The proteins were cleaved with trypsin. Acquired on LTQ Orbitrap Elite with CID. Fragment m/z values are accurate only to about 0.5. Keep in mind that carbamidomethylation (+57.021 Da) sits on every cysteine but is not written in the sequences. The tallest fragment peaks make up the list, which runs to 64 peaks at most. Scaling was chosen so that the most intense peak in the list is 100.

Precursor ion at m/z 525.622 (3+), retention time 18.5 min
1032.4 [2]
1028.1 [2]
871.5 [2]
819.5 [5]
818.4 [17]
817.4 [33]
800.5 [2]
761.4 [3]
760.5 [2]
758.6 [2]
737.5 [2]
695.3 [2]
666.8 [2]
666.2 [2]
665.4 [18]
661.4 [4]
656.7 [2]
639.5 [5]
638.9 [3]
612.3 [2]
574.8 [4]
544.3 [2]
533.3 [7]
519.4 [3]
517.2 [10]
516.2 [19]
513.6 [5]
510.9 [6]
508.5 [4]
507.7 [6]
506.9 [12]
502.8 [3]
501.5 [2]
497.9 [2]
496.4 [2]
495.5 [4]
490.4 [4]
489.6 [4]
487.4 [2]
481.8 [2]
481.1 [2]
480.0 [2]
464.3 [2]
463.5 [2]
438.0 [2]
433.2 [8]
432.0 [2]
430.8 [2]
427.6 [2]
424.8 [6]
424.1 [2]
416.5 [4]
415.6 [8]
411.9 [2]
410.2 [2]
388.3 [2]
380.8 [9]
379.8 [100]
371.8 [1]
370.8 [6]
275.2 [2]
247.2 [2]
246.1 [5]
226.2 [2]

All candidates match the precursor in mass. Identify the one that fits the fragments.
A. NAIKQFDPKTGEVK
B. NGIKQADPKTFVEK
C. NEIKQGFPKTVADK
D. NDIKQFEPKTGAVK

A, namely NAIKQFDPKTGEVK. Number of matched b and y ions: 13 for A, 3 for B, 8 for C and 4 for D.

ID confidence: very high, 99%
Annotated peaks: y2 (246.1), y7++ (379.8), y9++ (510.9), y5-NH3 (516.2), y5 (533.3), y10++ (574.8), y11++ (638.9), y6 (661.4), b12++ (665.4), y7 (758.6), b7 (817.4), b7 13C (818.4)